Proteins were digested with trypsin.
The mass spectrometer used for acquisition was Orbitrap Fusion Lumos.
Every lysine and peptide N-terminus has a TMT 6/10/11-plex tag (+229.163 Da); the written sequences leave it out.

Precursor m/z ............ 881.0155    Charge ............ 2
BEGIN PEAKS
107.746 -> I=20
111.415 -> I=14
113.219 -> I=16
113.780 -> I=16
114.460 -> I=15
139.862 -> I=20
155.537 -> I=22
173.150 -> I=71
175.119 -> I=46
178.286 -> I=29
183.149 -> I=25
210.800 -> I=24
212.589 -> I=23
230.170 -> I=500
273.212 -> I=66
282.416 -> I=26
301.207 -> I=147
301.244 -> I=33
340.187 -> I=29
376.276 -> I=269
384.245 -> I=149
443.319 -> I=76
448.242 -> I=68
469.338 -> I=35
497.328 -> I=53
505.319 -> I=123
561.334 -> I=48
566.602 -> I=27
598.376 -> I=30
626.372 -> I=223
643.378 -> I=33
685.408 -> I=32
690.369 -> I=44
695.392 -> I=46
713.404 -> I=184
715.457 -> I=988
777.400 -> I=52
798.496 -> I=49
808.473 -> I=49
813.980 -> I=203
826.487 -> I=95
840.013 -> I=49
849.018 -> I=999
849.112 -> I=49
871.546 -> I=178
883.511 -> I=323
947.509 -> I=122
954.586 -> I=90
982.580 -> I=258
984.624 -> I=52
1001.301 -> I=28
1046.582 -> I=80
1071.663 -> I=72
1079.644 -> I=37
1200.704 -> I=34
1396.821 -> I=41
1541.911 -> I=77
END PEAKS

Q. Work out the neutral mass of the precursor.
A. It comes to 1760.016 Da, via (m/z − 1.00728) × 2.

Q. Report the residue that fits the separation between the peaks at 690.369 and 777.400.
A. They sit 87.031 apart, and that matches serine (S) (residue mass 87.032).

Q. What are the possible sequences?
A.
  AM[+15.9949]LESIGVPLEK	0.99

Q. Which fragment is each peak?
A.
  230.170 whole tag
  273.212 a1
  301.207 b1
  340.187 internal PLE
  376.276 y1
  384.245 b2-CH4SO
  448.242 b2
  497.328 b3-CH4SO
  505.319 y2
  626.372 b4-CH4SO
  690.369 b4
  713.404 b5-CH4SO
  715.457 y4
  777.400 b5
  826.487 b6-CH4SO
  849.018 precursor-CH4SO^2+
  871.546 y6
  883.511 b7-CH4SO
  947.509 b7
  982.580 b8-CH4SO
  984.624 y7
  1046.582 b8
  1071.663 y8
  1200.704 y9
  1396.821 y11-CH4SO